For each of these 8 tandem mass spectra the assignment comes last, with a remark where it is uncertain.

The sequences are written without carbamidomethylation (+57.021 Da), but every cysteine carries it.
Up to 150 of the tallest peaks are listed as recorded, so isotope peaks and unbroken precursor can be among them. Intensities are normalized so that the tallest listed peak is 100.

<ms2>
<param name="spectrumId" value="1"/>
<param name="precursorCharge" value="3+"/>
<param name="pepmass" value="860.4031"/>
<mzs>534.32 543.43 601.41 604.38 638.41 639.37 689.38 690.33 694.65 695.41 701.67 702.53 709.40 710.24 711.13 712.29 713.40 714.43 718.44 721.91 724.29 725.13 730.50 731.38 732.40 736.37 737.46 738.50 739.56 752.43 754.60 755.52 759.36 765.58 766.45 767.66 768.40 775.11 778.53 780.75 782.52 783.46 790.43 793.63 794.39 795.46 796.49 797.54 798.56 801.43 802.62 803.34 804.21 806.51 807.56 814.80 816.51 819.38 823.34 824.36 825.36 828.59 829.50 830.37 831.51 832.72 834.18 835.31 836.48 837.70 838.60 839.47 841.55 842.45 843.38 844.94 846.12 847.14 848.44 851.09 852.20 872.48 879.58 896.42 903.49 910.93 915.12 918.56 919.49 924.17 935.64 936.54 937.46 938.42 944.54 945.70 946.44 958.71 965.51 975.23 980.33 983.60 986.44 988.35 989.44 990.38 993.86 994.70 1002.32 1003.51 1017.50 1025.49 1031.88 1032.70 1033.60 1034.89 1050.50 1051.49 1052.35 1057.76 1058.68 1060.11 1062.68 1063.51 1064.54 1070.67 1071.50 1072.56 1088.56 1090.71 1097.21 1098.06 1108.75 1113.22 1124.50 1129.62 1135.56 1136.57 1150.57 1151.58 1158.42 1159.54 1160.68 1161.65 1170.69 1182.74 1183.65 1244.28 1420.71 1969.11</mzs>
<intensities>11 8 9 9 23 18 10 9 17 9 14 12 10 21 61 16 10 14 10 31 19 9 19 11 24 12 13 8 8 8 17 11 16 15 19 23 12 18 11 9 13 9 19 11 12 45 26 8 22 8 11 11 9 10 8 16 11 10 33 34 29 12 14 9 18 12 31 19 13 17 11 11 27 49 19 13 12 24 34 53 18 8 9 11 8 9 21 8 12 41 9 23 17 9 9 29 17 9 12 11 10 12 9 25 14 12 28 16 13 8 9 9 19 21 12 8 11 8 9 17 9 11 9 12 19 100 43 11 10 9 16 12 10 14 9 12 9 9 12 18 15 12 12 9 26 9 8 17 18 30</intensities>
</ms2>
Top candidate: unassigned

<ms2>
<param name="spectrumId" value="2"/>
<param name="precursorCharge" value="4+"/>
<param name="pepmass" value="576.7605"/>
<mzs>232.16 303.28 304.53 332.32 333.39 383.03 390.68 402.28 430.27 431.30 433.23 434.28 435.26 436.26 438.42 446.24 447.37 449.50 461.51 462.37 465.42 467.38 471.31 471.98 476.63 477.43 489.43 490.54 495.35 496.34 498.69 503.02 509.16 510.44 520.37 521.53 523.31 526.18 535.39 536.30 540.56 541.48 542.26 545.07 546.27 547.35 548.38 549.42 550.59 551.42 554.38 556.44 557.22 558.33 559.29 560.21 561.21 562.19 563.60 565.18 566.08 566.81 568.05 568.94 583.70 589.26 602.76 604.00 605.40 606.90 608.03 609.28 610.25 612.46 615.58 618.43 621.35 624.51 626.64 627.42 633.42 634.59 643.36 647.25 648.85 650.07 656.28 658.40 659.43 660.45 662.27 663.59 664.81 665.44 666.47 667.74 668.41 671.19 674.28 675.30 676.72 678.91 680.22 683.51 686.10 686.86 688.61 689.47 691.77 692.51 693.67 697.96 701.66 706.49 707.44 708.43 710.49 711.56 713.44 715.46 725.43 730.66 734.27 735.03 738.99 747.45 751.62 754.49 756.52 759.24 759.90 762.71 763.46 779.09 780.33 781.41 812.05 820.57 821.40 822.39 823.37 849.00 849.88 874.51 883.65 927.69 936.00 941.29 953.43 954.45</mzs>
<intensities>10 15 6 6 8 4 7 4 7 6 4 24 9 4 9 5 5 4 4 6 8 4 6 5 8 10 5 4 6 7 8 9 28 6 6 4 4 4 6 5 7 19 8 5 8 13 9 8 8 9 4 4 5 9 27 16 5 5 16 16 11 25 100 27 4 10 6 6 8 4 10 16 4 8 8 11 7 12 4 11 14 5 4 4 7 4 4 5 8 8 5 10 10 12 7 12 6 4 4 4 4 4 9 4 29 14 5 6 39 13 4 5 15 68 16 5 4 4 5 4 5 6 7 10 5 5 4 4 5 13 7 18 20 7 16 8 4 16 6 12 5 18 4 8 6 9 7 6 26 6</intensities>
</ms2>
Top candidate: no confident match

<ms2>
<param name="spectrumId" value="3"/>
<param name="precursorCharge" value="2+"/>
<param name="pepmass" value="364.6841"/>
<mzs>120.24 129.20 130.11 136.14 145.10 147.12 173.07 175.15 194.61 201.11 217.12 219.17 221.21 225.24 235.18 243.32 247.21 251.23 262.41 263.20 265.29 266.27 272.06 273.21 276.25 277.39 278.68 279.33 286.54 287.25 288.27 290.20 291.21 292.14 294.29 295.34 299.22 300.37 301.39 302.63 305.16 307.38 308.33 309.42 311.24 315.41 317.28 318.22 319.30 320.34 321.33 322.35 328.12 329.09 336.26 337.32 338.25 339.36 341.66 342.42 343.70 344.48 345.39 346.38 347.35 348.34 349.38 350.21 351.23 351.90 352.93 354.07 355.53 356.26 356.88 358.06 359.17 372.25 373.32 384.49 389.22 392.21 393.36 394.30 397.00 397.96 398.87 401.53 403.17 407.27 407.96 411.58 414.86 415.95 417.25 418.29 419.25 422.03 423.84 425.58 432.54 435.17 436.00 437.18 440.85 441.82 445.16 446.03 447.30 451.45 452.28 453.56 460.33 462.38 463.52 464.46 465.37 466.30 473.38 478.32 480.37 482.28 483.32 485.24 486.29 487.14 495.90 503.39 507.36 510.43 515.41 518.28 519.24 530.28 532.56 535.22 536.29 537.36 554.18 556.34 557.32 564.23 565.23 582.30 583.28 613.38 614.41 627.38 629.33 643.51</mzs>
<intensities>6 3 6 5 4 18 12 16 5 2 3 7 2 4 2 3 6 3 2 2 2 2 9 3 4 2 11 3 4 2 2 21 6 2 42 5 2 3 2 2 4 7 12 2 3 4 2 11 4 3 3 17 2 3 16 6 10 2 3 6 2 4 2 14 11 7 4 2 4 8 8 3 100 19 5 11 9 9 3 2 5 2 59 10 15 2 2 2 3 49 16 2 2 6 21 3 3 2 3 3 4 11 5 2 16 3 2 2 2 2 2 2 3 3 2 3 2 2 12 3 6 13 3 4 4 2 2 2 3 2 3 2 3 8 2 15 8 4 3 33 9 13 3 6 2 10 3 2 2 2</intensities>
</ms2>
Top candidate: unidentified

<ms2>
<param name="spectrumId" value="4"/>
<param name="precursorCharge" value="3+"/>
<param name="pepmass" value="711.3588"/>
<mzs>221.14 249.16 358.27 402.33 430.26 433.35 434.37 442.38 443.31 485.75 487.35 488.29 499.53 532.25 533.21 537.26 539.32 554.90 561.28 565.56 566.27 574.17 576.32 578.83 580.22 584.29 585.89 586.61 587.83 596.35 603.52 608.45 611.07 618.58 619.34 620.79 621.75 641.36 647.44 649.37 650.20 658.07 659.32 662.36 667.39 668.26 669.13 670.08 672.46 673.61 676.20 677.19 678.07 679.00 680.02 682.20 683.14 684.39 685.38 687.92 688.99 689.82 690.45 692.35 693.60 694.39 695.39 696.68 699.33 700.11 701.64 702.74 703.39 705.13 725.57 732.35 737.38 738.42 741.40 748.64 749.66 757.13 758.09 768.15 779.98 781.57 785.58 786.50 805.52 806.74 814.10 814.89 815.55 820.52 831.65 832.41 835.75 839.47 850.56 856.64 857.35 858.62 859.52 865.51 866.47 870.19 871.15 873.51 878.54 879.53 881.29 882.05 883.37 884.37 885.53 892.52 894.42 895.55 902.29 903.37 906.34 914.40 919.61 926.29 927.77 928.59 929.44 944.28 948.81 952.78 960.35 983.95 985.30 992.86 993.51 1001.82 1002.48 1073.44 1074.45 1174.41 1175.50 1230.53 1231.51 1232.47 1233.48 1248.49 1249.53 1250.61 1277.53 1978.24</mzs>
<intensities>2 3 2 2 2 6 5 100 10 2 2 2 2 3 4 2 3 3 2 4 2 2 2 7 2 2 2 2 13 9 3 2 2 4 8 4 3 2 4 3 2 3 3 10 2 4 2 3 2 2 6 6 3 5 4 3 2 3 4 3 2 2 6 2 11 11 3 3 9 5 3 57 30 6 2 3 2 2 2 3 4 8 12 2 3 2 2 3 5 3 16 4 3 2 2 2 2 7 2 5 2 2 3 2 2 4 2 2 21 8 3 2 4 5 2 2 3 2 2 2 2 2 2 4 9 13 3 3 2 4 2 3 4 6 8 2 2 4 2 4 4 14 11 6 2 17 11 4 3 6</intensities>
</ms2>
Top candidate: FSDHVALLNAFNLWEEAR
Conf.: 20%
Not ruled out: DTKPSFEPKMTNKMVNHK, 10%; anything else, 70%
Peak identities (best match): 442.38 b8++, 608.45 b11++, 662.36 y17+++, 690.45 y5, 738.42 y12++, 883.37 b8

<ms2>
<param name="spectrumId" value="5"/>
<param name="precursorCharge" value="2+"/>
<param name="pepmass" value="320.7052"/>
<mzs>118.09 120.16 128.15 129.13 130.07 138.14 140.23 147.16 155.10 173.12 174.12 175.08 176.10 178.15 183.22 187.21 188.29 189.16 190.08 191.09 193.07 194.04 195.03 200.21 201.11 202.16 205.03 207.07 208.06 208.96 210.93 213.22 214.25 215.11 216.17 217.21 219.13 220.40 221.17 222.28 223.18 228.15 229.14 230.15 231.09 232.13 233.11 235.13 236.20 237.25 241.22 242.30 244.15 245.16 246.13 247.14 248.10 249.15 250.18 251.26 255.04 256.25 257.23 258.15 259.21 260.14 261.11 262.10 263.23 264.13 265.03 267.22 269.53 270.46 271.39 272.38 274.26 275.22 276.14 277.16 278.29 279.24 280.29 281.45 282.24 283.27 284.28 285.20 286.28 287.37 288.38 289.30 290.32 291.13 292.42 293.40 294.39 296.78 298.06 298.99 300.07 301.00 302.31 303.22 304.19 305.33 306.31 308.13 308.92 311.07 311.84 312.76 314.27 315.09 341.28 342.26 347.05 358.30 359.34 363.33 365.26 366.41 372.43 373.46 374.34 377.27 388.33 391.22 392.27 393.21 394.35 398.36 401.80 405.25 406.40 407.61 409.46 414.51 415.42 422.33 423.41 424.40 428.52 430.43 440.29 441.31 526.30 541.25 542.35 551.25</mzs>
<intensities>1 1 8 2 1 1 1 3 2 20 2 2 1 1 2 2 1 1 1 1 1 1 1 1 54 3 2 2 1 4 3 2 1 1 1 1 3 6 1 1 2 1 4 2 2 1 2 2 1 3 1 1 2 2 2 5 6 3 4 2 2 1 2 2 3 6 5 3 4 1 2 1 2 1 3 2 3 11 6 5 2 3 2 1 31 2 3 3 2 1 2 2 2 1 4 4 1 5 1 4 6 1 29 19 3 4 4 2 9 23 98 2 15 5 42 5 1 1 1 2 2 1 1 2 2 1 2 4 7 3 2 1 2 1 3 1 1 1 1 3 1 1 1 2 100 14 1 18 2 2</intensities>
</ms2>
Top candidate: no confident match

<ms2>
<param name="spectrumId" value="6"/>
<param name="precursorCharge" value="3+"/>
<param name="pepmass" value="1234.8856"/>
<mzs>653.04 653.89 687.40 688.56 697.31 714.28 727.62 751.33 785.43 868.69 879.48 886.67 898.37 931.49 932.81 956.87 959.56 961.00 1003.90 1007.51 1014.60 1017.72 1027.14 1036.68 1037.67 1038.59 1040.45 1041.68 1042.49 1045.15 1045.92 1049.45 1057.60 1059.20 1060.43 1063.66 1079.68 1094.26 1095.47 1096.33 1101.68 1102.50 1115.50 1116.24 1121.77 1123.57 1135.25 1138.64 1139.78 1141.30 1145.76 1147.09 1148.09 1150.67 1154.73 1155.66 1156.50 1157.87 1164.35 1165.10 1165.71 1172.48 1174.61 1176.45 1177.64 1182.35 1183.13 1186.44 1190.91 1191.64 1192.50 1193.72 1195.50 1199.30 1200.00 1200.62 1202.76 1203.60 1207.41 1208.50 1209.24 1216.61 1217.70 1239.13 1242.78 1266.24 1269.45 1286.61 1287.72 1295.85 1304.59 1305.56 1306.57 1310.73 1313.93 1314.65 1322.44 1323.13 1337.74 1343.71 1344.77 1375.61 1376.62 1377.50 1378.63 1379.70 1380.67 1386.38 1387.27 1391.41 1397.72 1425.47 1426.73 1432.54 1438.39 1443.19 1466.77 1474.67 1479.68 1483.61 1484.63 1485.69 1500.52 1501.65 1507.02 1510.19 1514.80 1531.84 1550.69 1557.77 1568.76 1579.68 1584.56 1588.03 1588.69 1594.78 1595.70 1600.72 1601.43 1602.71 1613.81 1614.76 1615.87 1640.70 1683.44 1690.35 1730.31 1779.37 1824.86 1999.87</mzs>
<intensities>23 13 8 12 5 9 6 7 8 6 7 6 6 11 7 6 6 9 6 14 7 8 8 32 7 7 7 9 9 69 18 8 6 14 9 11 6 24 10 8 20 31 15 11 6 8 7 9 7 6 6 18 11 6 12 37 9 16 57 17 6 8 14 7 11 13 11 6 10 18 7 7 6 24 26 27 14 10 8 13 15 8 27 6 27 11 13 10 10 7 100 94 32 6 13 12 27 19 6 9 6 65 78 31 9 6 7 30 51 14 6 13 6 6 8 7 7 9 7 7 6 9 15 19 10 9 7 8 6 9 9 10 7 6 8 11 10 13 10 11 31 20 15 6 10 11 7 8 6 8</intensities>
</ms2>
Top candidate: no confident match

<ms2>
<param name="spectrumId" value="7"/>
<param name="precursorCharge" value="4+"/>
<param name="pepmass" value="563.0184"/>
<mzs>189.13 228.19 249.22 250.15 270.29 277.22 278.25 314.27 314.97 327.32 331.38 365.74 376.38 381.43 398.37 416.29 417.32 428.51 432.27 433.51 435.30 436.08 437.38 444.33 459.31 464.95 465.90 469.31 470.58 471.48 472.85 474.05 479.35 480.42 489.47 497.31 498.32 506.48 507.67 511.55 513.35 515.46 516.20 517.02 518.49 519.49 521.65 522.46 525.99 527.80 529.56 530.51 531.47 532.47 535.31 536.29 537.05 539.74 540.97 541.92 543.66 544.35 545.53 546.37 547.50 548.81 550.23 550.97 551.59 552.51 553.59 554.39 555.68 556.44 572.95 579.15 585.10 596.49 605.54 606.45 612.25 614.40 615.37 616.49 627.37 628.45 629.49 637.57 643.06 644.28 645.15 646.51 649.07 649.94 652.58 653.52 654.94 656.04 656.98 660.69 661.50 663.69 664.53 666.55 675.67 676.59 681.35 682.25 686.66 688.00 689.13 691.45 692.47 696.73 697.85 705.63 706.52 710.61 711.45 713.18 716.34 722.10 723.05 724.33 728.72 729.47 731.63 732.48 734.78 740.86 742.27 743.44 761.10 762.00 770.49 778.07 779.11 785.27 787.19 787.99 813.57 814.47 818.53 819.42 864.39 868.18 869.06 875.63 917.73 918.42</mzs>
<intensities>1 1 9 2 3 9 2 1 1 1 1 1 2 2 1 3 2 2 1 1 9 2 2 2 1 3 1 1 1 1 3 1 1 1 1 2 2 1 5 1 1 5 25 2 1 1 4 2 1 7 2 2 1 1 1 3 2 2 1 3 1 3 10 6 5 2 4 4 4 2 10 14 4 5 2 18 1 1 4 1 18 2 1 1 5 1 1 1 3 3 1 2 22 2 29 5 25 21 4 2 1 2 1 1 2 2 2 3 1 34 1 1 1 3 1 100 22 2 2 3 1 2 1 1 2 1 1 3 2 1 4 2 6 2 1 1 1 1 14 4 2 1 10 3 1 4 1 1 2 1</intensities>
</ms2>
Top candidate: unidentified

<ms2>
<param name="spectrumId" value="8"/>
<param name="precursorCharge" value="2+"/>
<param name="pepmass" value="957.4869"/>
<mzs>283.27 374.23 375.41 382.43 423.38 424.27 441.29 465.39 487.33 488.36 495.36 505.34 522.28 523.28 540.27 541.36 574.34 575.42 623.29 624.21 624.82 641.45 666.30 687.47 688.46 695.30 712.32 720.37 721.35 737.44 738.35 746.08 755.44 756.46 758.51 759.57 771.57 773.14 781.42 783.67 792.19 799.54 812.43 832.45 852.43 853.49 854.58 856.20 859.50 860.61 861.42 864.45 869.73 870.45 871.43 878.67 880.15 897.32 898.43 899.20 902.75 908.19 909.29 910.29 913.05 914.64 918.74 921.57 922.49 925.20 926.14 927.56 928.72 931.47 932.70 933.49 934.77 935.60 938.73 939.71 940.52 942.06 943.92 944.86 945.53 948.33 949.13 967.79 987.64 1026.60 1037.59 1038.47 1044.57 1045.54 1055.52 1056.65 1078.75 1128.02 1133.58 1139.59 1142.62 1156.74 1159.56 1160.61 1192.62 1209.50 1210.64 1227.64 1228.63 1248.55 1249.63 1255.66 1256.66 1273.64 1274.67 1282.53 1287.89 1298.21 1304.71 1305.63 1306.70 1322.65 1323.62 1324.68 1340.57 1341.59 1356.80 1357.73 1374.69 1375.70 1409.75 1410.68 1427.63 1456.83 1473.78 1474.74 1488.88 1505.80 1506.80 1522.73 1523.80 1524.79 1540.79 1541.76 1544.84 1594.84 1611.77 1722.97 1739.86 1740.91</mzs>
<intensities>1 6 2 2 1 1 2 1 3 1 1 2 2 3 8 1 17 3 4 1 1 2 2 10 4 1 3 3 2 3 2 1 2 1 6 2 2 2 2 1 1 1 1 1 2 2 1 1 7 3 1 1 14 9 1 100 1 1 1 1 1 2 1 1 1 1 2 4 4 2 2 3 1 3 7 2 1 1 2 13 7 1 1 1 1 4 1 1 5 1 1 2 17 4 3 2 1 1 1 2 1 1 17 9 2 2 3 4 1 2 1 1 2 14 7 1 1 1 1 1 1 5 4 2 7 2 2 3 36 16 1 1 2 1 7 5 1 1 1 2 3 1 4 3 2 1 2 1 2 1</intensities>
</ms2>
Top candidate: unknown

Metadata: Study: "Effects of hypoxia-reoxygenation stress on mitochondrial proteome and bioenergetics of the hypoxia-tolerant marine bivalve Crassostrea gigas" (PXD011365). The biological source of the sample is Magallana gigas. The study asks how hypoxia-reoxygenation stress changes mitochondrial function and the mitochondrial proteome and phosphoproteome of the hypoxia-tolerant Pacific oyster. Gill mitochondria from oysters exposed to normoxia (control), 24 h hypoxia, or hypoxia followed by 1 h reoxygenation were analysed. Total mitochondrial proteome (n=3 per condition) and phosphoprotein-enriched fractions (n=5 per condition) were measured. Protein cleavage by trypsin. The fragment scans are low resolution (about ±0.5 m/z).